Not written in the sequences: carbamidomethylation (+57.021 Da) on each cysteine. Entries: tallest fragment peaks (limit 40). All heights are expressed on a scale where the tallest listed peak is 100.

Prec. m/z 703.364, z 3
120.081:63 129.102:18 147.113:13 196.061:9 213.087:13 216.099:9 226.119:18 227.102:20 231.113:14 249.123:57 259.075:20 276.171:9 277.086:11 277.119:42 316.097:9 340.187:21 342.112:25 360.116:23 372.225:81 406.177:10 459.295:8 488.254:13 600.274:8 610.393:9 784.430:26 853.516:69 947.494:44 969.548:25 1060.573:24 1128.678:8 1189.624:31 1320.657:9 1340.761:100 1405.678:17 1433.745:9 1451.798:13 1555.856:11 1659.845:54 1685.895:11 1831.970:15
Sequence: EFFESQPDFKPGLTIPQK - 90%
PTMs: none; Chemical formula: C99H146N22O29; Bonds covered: 7 of 17; Protein's organism: Trichoplusia ni; Residues whose order the peaks leave open: E1-F2, F3-E4, S5-Q6, P7-D8, F9-K10, P11-I15, P16-Q17
Peaks accounted for: immonium F = 120.081, y1-H2O = 129.102, y1 = 147.113, int(PD) = 213.087, int(SQ) = 216.099, int(QP) = 226.119, a2 = 249.123, int(FK) = 276.171, b2 = 277.119, y3 = 372.225, b3-H2O = 406.177, int(PDFK) = 488.254, y8 = 853.516, y10 = 1128.678, y12 = 1340.761, y13-NH3 = 1451.798, y14 = 1555.856, y16 = 1831.970

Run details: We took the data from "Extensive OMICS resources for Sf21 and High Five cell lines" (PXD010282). Species in the dataset: Spodoptera frugiperda and Trichoplusia ni. Recorded for this sample: strain: High Five; material: cells; extract: tryptic peptides, high pH reversed-phase prefractionated; method: MaxQuant Andromeda peak list, HCD FTMS. Proteolysis: trypsin. Where isotope peaks gave a fragment's charge, it was converted to its singly charged m/z.